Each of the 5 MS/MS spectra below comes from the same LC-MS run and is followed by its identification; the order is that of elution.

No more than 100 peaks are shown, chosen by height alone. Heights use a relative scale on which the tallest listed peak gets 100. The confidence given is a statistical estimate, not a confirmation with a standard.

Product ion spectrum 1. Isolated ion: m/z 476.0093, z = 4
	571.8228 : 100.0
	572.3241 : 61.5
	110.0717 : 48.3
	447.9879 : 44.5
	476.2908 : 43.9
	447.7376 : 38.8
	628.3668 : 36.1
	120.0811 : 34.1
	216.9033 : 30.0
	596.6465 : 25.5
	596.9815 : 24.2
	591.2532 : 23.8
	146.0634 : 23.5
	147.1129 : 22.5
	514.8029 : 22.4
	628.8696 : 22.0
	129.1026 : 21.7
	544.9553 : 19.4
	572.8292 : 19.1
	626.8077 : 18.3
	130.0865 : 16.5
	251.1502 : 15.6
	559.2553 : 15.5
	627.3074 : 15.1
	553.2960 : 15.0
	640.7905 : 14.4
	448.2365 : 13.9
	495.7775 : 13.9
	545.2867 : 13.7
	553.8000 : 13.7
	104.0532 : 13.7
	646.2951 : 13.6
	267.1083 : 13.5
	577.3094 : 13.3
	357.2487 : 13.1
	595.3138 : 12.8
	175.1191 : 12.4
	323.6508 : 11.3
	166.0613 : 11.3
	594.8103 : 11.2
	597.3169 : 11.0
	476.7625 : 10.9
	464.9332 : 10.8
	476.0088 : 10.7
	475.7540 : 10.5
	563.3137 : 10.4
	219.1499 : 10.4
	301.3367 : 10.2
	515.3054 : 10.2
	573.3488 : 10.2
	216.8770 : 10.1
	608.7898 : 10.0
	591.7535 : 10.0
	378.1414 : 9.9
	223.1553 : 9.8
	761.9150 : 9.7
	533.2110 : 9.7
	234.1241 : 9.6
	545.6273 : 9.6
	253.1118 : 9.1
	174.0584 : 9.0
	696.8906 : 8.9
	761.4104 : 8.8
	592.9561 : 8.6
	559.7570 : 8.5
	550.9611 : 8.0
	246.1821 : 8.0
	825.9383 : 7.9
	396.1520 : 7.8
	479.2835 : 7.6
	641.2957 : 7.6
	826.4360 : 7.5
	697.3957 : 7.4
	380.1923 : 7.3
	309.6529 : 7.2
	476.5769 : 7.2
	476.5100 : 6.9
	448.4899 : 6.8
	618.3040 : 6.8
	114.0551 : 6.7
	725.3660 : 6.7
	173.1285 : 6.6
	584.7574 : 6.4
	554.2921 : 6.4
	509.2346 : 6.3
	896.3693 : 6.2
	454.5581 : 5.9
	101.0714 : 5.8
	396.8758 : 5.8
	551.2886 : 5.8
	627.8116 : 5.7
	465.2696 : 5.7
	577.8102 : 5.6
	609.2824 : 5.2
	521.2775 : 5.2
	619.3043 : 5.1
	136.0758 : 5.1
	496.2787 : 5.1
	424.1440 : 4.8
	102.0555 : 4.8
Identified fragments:
y1: 175.12
y8++: 479.28
y9++: 514.80
y10++: 571.82
y11++: 628.37
y12++: 696.89
y12+++: 464.93
y13++: 761.41
y14++: 825.94
y14+++: 550.96
y15+++: 596.65
y15++++: 447.74
b2: 251.15
b3: 380.19
b4: 509.23
b5: 646.30
b5++: 323.65
y10-NH3++: 563.31
a2: 223.16
a5: 618.30
parent++++: 476.01
int(HEE-H2O): 378.14
int(HEE): 396.15
int(HEEH): 533.21
imm Q: 101.07
imm E: 102.06
imm H: 110.07
y15++++ isotope: 447.99
y15++++ 2nd isotope: 448.24
y15++++ 3rd isotope: 448.49
y12+++ isotope: 465.27
y9++ isotope: 515.31
y10++ isotope: 572.32
y10++ 2nd isotope: 572.83
y15+++ isotope: 596.98
y15+++ 2nd isotope: 597.32
a5 isotope: 619.30
y11++ isotope: 628.87
y12++ isotope: 697.40
y13++ isotope: 761.92
y14++ isotope: 826.44
Peptide call: LHEEHINAGRTVQQLR 0.99
Calculated mass: 1900.0027 Da
Intensity explained: 50%
Bonds covered: 9 of 15
From protein: Syntaxin-17 (Stx17, Q9D0I4)
Position in protein: 51-66

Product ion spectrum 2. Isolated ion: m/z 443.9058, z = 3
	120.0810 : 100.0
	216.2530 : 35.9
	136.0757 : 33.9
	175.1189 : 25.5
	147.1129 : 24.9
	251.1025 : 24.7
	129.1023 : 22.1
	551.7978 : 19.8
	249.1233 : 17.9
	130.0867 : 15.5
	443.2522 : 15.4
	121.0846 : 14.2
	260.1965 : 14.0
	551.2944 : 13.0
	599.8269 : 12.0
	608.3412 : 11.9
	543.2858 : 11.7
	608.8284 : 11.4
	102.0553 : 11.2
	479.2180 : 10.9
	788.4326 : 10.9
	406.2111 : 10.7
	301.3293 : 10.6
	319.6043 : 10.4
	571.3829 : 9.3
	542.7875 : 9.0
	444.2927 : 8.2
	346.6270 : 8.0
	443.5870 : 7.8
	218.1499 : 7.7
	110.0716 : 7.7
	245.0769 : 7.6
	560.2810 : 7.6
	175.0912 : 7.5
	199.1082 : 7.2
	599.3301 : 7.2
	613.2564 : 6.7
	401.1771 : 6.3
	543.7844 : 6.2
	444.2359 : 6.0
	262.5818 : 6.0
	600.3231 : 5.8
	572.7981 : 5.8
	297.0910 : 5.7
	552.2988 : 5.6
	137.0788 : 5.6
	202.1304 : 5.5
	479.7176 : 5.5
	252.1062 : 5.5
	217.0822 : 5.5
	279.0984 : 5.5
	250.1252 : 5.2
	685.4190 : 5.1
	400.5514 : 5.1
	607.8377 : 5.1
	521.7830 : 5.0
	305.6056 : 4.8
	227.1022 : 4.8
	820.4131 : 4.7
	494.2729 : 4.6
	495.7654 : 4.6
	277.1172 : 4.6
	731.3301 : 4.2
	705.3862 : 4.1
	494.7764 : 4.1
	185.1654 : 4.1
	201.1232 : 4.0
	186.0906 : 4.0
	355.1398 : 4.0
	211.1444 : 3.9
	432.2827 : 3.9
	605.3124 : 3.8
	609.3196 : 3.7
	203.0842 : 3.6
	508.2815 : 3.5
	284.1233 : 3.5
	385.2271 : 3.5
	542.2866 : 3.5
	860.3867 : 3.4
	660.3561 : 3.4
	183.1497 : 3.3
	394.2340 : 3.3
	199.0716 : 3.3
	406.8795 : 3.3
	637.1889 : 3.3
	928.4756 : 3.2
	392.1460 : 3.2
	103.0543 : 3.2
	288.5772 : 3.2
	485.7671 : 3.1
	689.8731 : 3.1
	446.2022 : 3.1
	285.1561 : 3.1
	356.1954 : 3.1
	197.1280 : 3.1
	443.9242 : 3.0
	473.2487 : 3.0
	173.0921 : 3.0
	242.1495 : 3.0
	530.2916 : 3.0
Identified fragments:
y1: 147.11
y2: 260.20
y6: 705.39
y7: 820.41
y9++: 495.77
y10++: 560.28
y11+++: 406.21
b2: 211.14
y1-H2O: 129.10
y1-NH3: 130.09
a2: 183.15
imm E: 102.06
Peptide call: LPEGLDSSRDLK 0.90
Calculated mass: 1328.6936 Da
Intensity explained: 15%
Bonds covered: 7 of 11
From protein: Voltage-dependent T-type calcium channel subunit alpha (Cacna1i, E9Q7P2)
Position in protein: 849-860

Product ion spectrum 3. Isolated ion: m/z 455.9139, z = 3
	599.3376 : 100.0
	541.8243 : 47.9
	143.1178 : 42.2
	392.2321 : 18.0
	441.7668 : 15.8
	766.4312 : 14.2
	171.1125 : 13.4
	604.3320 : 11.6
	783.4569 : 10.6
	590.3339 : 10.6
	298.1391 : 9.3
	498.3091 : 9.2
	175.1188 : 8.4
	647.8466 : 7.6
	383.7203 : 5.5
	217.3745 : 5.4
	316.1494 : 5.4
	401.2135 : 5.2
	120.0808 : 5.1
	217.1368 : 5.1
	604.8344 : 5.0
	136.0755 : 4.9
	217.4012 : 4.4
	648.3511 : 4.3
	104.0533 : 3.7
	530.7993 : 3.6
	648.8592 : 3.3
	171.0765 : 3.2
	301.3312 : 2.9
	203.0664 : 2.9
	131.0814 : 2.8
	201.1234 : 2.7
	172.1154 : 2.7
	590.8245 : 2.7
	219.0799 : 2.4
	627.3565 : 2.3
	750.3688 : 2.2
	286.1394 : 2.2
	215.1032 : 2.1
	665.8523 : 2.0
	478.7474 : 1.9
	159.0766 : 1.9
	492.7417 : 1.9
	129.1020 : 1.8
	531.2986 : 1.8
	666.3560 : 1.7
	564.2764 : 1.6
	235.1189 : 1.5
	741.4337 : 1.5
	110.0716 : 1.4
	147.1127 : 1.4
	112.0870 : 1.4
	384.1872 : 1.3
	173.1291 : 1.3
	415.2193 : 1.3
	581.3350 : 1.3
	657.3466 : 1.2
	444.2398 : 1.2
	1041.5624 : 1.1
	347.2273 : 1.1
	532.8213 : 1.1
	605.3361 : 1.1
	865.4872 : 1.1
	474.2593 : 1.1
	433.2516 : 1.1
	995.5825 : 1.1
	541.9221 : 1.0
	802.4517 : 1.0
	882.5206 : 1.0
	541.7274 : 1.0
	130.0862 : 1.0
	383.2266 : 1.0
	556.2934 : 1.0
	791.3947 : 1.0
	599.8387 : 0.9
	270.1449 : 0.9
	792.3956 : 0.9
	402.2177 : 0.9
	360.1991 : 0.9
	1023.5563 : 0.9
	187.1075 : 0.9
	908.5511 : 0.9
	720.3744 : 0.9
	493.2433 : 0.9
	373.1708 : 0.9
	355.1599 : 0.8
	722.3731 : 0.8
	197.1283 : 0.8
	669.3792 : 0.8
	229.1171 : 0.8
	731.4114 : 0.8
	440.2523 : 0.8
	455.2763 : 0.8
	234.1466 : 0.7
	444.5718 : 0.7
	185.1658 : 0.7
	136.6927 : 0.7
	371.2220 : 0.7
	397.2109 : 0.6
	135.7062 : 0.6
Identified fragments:
y1: 175.12
y3: 401.21
y4: 564.28
y6: 720.37
y7: 791.39
y8++: 474.26
y9++: 530.80
y10++: 604.33
y11++: 647.85
b2: 159.08
b8: 802.45
y3-NH3: 384.19
a2: 131.08
imm R-NH3: 112.09
imm F: 120.08
imm Y: 136.08
y3 isotope: 402.22
y9++ isotope: 531.30
y10++ isotope: 604.83
y10++ 2nd isotope: 605.34
y11++ isotope: 648.35
y7 isotope: 792.40
Peptide call: ASFLRAGVYPER 0.90
Calculated mass: 1364.7201 Da
Intensity explained: 15%
Bonds covered: 9 of 11
From protein: Dynamin-1 (Dnm1, P39053)
Position in protein: 618-629
Another precursor seems to contribute: AVDSLVPIGRGQR/3 at m/z 456.60, with b2 171.11, b3 286.14, y3 360.20, b4 373.17, y7 783.46, y8 882.52

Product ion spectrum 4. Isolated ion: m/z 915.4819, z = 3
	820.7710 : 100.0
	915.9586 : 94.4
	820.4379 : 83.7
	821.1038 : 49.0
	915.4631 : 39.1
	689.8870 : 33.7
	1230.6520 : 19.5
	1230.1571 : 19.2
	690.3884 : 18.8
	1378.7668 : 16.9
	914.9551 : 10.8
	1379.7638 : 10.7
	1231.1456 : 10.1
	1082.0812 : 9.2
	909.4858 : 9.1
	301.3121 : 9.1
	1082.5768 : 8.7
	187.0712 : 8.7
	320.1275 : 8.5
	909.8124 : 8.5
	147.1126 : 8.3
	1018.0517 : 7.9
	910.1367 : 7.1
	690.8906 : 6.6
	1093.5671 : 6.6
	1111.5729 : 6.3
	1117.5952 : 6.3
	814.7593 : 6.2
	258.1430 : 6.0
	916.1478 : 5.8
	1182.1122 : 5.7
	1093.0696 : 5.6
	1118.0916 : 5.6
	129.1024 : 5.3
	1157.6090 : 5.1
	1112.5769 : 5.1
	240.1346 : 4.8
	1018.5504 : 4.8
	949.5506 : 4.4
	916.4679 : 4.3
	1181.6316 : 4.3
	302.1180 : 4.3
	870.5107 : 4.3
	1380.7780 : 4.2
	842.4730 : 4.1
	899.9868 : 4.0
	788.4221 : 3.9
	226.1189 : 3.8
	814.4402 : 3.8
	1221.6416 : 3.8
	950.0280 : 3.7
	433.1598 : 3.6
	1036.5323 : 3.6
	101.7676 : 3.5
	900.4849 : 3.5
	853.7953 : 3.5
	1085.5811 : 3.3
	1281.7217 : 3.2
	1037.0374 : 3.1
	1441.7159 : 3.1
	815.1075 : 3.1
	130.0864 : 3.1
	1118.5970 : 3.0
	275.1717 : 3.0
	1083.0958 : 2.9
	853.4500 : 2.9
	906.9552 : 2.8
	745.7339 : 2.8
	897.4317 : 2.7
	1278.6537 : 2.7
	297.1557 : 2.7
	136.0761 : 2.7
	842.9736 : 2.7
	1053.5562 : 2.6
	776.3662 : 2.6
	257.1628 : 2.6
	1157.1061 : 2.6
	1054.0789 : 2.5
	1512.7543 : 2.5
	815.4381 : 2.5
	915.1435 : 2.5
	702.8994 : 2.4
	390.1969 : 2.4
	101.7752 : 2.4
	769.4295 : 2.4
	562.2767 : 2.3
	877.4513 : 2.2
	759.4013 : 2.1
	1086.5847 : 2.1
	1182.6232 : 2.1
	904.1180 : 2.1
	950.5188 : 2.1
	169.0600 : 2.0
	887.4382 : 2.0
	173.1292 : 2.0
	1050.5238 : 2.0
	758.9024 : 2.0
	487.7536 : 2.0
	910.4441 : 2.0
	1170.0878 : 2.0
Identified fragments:
y1: 147.11
y2: 275.17
y15++: 842.47
y16++: 899.99
y18++: 1018.05
y20++: 1082.08
y21++: 1117.60
y23++: 1181.63
y24++: 1230.16
y24+++: 820.44
b2: 187.07
y1-H2O: 129.10
y1-NH3: 130.09
y2-H2O: 257.16
y24-NH3++: 1221.64
b2-H2O: 169.06
b24-H2O++: 1170.09
a3: 258.14
parent-H2O+++: 909.49
int(PGA): 226.12
int(PGAA): 297.16
y24+++ isotope: 820.77
y24+++ 2nd isotope: 821.10
y15++ isotope: 842.97
y16++ isotope: 900.48
parent-H2O+++ isotope: 909.81
y18++ isotope: 1018.55
y20++ isotope: 1082.58
y21++ isotope: 1118.09
y21++ 2nd isotope: 1118.60
y24++ isotope: 1230.65
y24++ 2nd isotope: 1231.15
Peptide call: EGVPGAAGAHVDGELLRLQAENTALQK 0.90
Calculated mass: 2743.4253 Da
Intensity explained: 48%
Bonds covered: 10 of 26
From protein: GRIP1-associated protein 1 (Gripap1, Q8VD04)
Position in protein: 119-145

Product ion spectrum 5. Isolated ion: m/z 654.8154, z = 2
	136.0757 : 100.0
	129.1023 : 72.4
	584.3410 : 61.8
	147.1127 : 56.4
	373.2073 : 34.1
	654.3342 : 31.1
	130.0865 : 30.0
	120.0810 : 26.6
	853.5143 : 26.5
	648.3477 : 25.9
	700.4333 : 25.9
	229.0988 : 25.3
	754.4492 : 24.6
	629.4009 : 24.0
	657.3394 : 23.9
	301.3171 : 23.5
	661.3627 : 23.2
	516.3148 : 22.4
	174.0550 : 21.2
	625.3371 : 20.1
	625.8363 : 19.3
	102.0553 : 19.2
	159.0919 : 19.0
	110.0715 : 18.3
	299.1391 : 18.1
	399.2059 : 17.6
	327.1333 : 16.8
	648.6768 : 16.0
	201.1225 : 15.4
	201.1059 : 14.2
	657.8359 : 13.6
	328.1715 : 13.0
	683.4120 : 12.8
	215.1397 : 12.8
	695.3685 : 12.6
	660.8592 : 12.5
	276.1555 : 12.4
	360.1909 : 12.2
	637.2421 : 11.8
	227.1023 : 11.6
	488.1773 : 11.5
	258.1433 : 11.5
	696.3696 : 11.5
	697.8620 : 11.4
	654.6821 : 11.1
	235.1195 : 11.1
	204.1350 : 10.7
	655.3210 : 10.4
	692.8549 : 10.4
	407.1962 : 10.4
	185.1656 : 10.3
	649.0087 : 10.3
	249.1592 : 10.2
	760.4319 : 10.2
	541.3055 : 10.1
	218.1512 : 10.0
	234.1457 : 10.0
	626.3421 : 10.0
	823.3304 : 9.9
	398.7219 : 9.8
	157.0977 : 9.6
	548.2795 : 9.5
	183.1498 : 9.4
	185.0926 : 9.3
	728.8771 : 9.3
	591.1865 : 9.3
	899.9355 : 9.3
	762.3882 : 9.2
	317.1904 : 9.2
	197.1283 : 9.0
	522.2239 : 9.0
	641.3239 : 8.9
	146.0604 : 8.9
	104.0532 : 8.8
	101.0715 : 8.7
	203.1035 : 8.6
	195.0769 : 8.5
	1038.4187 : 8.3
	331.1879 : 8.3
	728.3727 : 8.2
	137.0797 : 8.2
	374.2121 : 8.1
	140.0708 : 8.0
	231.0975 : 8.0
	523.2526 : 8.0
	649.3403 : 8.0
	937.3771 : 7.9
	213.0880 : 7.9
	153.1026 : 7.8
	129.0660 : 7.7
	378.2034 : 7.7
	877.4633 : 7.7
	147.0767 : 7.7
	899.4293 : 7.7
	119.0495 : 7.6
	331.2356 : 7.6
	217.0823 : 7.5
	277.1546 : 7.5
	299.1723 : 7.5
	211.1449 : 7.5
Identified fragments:
y1: 147.11
y2: 218.15
y3: 331.24
y5: 516.31
y6: 629.40
y7: 700.43
y1-H2O: 129.10
y1-NH3: 130.09
y2-NH3: 201.12
y7-NH3: 683.41
b5-H2O: 591.19
a1: 102.06
a2: 217.08
imm Q: 101.07
imm F: 120.08
Peptide call: EDCNFALGQLAK 0.99
Calculated mass: 1307.6180 Da
Intensity explained: 23%
Bonds covered: 6 of 11
From protein: DIS3-like exonuclease 2 (Dis3l2, Q8CI75)
Position in protein: 308-319

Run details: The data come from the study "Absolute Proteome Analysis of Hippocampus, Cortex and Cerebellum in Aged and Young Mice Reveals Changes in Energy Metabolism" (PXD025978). Species of origin: Mus musculus. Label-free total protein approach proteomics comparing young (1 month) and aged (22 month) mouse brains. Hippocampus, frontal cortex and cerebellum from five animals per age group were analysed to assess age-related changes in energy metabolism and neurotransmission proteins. Digest: trypsin. Spectra were recorded on Q Exactive HF using HCD fragmentation.